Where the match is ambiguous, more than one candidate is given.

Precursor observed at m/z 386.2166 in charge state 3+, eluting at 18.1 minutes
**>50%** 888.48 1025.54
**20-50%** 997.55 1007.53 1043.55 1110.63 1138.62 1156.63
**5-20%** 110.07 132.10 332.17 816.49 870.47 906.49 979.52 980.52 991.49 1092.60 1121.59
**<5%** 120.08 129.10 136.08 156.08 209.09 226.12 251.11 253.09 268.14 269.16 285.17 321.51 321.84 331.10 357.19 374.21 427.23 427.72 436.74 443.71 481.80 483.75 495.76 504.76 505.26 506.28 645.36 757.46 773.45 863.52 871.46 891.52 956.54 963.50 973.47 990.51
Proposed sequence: QRFGRKDHL
Confidence: very high, 99%
Other contenders: -
PTMs: none
Calculated monoisotopic mass: 1155.6261 Da
Error: +1.6 ppm
Share of listed intensity explained: 59%
Cleavages seen: 5 of 8
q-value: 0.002
Order not shown by the fragments: Q1-R2, F3-R5
Peaks accounted for: 110.07 = imm H; 120.08 = imm F; 132.10 = y1; 253.09 = internal-DH; 268.14 = b2-NH3; 269.16 = y2; 285.17 = b2; 504.76 = b8-NH3^2+; 506.28 = y8-NH3^2+; 645.36 = b5; 773.45 = b6; 870.47 = b7-H2O; 871.46 = b7-NH3; 888.48 = b7; 997.55 = a8; 1007.53 = b8-H2O; 1025.54 = b8; 1156.63 = p

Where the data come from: The sample comes from Homo sapiens. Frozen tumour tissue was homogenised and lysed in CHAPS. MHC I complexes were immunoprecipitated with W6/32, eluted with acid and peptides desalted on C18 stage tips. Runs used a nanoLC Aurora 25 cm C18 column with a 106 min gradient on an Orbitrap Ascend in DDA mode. The sample: material: primary tumor tissue (colon); clinical group: colorectal adenocarcinoma; extract: HLA class I peptides (W6/32 immunoprecipitation). Digestion: none; peptides measured without protease treatment. Mass spectrometer used: Orbitrap Ascend.